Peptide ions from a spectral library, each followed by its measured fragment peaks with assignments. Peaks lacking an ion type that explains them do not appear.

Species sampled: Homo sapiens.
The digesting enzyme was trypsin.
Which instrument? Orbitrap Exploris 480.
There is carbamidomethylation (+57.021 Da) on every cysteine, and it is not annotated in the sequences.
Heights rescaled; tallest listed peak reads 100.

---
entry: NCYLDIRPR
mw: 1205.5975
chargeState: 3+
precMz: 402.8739
masses: [129.11,133.04,136.08,158.09,175.12,258.05,271.18,275.08,328.70,385.24,458.26,466.77,524.34,541.36,546.78,639.36,752.44]
heights: [2,7,20,3,6,2,100,4,14,39,3,26,2,2,8,4,2]
assignment: ["imm R","imm C(cam)","imm Y","y1-NH3","y1","b2-NH3","y4++","b2","y5++","y6++","y7-NH3++","y7++","y4-NH3","y4","y8++","y5-NH3","y6-NH3"]
Match confidence: 0.99